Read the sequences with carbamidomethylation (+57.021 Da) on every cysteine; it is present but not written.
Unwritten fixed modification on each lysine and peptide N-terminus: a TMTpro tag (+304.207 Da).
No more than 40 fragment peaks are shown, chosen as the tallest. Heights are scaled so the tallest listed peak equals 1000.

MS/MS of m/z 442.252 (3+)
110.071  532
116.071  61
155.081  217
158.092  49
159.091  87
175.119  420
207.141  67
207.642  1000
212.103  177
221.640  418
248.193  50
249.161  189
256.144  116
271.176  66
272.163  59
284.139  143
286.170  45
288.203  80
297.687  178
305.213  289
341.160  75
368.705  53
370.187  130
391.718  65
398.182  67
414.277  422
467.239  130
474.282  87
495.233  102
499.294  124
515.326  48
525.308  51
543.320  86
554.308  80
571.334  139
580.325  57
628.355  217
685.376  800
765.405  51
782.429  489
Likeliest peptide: HTPGGPWIR
Estimated confidence: very high
Monoisotopic mass: 1323.7372 Da
Share of listed intensity explained: 74%
Cleavages seen: 8 of 8
Organism: Homo sapiens
Residues whose order the peaks leave open: none
Peak identities:
110.071: immonium H
155.081: internal PG
158.092: y1-17
159.091: immonium W
175.119: y1
212.103: internal PGG
221.640: b1^2+
256.144: internal PW-28
271.176: y2-17
272.163: b2^2+
284.139: internal PW
286.170: y4^2+
288.203: y2
305.213: cleaved tag
341.160: internal GPW
368.705: b5-18^2+
391.718: y7^2+
398.182: internal GGPW
414.277: a1
474.282: y3
495.233: internal PGGPW
515.326: a2
525.308: b2-18
543.320: b2
554.308: y4-17
571.334: y4
628.355: y5
685.376: y6
765.405: y7-17
782.429: y7

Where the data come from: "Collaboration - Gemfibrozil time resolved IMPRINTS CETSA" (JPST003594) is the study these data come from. Organism(s): Homo sapiens. Sample conditions: strain: PC3; fraction: 12. The peptides result from digestion with trypsin. Tandem mass spectra were obtained on Q Exactive by means of HCD fragmentation.